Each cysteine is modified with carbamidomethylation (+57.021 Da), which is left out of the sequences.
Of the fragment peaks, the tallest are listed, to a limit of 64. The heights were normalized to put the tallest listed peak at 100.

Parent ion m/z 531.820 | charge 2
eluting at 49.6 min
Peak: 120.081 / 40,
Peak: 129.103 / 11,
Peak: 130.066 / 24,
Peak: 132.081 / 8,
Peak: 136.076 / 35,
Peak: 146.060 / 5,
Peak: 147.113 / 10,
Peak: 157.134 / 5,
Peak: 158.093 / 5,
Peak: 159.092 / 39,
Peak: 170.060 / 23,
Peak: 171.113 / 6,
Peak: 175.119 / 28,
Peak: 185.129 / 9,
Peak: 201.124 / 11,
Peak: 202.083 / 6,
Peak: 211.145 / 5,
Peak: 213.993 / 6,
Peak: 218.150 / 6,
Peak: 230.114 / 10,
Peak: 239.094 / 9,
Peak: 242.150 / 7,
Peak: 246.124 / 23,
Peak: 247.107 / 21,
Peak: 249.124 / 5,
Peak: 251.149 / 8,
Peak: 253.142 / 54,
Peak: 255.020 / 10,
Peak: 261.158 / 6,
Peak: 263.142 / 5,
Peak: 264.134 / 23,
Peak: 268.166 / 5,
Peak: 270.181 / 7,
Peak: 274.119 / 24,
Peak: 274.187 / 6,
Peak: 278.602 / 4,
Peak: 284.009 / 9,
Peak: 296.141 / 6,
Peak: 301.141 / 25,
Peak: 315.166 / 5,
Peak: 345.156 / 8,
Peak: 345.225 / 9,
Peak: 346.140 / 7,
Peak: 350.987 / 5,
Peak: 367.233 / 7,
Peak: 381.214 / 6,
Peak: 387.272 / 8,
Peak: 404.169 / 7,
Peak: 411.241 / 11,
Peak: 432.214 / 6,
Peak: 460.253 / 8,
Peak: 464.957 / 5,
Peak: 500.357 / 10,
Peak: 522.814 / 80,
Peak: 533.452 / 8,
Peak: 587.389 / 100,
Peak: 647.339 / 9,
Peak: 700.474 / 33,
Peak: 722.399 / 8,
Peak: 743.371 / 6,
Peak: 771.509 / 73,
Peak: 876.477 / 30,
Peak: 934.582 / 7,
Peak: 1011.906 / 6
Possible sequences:
- QYAISLIVR, 99%
Mods: none
Formula: C49H83N13O13
Calculated monoisotopic mass: 1061.6233 Da
Measured neutral mass: 1061.625 Da
Order taken from the database: none
Marked peaks:
175.119,y1
274.187,y2
387.272,y3
500.357,y4
587.389,y5
700.474,y6
771.509,y7
934.582,y8
158.093,y1-17
274.119,b2-18
345.156,b3-18
346.140,b3-17
264.134,a2
522.814,prec-18^2
157.134,int AI-28
185.129,int AI
201.124,int IS
136.076,imm Y

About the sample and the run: Organism: Homo sapiens. The peptide ions were fragmented by HCD.